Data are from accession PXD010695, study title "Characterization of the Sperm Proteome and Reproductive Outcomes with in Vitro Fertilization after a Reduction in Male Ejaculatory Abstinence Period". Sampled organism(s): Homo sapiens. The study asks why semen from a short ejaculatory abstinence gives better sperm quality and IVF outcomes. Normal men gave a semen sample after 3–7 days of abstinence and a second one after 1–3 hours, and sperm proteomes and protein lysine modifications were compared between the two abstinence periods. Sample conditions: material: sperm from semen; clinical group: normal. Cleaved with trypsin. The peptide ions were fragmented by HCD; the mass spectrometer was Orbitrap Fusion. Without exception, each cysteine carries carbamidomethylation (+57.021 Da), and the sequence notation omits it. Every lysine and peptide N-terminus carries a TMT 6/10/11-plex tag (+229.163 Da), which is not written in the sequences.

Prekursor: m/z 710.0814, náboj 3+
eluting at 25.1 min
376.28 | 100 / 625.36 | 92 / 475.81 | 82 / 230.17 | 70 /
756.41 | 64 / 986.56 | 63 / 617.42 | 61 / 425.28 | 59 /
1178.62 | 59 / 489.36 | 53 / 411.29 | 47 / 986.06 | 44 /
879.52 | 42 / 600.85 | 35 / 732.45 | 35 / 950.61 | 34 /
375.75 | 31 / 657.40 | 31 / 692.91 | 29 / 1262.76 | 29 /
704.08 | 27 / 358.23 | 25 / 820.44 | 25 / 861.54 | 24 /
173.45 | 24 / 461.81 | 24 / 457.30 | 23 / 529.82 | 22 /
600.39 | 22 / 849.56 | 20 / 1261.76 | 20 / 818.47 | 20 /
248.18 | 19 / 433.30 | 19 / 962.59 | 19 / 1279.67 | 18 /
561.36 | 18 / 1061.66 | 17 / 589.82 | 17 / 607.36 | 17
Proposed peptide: KYVTPSDFDQLK
Probability correct: 99%
Calculated mass: 2127.2184 Da
Error: +1.8 ppm
Cleavages seen: 8 of 11
Species: Homo sapiens
Observed mass: 2127.222 Da
Peak identities: 376.28 -> y1, 625.36 -> b7²⁺, 475.81 -> b4²⁺, 230.17 -> cleaved tag, 756.41 -> b9²⁺, 617.42 -> y3, 425.28 -> b3²⁺, 1178.62 -> y8, 489.36 -> y2, 879.52 -> y5, 732.45 -> y4, 950.61 -> b4, 375.75 -> b2²⁺, 704.08 -> precursor-H2O³⁺, 820.44 -> b10²⁺, 600.39 -> y3-NH3, 849.56 -> b3, 1279.67 -> y9, 589.82 -> y8²⁺